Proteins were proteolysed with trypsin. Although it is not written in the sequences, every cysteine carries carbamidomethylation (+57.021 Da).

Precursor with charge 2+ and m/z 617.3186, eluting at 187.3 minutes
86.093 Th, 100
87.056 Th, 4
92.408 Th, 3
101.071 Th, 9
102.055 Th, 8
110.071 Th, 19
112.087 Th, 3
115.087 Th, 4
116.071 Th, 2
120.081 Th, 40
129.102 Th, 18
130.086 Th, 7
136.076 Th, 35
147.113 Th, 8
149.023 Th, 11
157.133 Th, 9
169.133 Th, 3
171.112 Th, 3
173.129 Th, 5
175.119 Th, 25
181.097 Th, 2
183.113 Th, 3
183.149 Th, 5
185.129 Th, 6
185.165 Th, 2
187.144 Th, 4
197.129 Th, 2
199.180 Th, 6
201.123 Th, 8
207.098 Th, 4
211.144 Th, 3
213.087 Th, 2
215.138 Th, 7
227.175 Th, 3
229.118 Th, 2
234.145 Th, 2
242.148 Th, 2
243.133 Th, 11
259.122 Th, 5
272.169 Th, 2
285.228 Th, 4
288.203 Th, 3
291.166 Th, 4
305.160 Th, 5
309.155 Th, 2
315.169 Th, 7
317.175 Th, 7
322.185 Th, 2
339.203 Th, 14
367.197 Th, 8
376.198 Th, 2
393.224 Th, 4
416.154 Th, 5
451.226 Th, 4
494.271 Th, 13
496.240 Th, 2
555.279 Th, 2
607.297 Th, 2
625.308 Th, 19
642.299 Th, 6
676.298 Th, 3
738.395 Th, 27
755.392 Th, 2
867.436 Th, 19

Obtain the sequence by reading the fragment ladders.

Charge 2+ and m/z 617.3186 put the neutral mass of the precursor at 1232.623 Da.

y ladder from the C-terminus, baseline water + proton = 19.018:
y1 175.119: +156.101 = R
y2 322.185: +147.066 = F
y3 393.224: +71.039 = A
y4 494.271: +101.047 = T
y5 625.308: +131.037 = M
y6 738.395: +113.087 = L/I
y7 867.436: +129.041 = E
Difference between MH+ and the last y ion: 366.19 = residues left unassigned

Starting from a proton (1.007), the b series reads from the N-terminus:
b? 367.197: +366.190 = residues left unassigned
b? 496.240: +129.043 = E

From these steps alone: (366.190 Da)ELMTAFR. L = Leu or Ile.

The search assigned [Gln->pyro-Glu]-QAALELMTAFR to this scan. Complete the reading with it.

Gap 366.190 -> [Gln->pyro-Glu]-QAAL (366.190)
Peptide mass: 1232.622 Da (calculated).

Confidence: 99%
Ions assigned: 175.119 = y1 | 322.185 = y2 | 393.224 = y3 | 494.271 = y4 | 625.308 = y5 | 738.395 = y6 | 867.436 = y7 | 367.197 = b4 | 496.240 = b5 | 305.160 = y2-NH3 | 376.198 = y3-NH3 | 607.297 = y5-H2O | 339.203 = a4 | 101.071 = immonium Q | 102.055 = immonium E | 112.087 = immonium R-NH3 | 120.081 = immonium F